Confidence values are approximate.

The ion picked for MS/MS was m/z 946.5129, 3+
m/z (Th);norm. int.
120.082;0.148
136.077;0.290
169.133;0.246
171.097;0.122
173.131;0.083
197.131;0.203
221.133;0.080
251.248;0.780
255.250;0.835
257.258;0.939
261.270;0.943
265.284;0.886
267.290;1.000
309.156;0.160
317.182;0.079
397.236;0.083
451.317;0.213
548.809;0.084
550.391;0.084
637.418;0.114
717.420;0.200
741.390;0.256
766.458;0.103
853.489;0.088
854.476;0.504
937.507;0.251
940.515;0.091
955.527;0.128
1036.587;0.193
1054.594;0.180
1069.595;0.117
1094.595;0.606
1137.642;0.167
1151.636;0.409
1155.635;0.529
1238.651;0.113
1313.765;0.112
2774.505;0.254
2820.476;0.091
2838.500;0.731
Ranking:
* [TMTpro]-C[Carbamidomethyl]YLITVTPVFTSGPGSSESVK[TMTpro]	99%
Modifications: a TMTpro tag on the N-terminus, carbamidomethylation on C1 and a TMTpro tag on K21; Explained intensity: 36%; Cleavages seen: 14 of 20; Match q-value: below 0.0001; Taxon: Cricetulus griseus; Order taken from the database: C1-L3, P8-T11, P14-G15
Peak assignments: y8 1094.595 | b7 1155.635 | b4 854.476 | y9 1151.636 | Y immonium 136.077 | b3 741.390 | b5-18 937.507 | y1 451.317 | b6-18 1036.587 | b6 1054.594 | b7-18 1137.642 | F immonium 120.082 | b5 955.527 | y3 637.418 | y10 1238.651 | y4 766.458 | y6 940.515 | y5 853.489 | y2 550.391

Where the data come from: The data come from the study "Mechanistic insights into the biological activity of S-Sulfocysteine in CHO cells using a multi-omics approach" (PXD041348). Taxon: Cricetulus griseus. Experimental condition: run type: fraction series; strain: CHO-K1 GS; material: cells; extract: tryptic peptides, high pH reversed-phase fraction; fraction: fraction 4. Digest: trypsin. Data acquired on timsTOF Pro.